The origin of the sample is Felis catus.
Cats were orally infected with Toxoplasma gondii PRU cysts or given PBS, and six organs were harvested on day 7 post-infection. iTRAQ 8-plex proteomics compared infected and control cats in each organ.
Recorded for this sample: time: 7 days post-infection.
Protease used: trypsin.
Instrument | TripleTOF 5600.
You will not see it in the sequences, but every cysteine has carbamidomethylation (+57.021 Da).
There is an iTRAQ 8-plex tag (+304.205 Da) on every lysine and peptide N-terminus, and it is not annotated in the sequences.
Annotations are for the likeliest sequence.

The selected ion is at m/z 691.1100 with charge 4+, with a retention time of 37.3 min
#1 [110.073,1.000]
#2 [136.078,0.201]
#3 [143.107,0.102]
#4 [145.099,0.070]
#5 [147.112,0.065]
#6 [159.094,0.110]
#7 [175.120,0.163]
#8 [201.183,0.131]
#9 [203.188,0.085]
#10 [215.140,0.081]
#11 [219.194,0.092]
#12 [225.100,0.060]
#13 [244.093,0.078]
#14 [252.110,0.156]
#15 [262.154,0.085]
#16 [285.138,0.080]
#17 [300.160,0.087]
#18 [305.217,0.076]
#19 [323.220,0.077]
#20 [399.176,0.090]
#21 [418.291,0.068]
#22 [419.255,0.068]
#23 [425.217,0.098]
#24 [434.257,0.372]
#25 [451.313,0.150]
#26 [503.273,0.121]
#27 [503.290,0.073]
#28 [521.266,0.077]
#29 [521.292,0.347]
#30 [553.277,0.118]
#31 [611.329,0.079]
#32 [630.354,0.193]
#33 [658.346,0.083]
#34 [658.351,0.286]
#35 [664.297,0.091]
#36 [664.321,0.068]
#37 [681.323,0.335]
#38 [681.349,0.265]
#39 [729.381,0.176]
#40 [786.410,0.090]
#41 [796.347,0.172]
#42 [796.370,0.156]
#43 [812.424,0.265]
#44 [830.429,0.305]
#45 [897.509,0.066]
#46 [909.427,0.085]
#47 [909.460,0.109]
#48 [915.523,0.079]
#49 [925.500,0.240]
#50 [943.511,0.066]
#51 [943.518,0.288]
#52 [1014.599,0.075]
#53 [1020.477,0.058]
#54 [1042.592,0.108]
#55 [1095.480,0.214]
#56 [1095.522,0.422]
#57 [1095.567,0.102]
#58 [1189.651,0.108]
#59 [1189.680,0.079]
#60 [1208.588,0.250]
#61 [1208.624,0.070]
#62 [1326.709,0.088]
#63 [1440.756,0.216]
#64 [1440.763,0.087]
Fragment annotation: {"imm(H)": 110.073, "y9": 1095.522, "b1": 434.257, "b2": 521.292, "y5": 681.323, "b5": 830.429, "b6": 943.518, "b5-H2O": 812.424, "y10": 1208.588, "b6-H2O": 925.500, "b10": 1440.756, "imm(Y)": 136.078, "a3": 630.354, "b4": 729.381, "y6": 796.347, "y1": 175.120, "internal-HN": 252.110, "b2-H2O": 503.273, "y4": 553.277, "b8": 1189.651, "b7": 1042.592, "y3": 425.217, "y5-NH3": 664.297, "internal-FHN": 399.176, "b9": 1326.709, "y2": 262.154, "y7": 909.427, "b3": 658.346, "internal-TL": 215.140, "a6": 915.523, "internal-DQ": 244.093, "internal-SH": 225.100, "y8-H2O": 1020.477}
Rank 1: ESHATLVFHNLLGEIDQQYSR, probability 0.99
PTMs: only the fixed ones; Formula: C115[13C]7H189N34[15N]O38; Theoretical neutral mass: 2760.4138 Da; Mass error: -1.0 ppm; Intensity explained: 67%; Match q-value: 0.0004; Protein match: Signal transducer and activator of transcription (STAT3, A0ABI7ZCK2); Residues: 50-70; Protein's organism: Felis catus; Observed mass: 2760.411 Da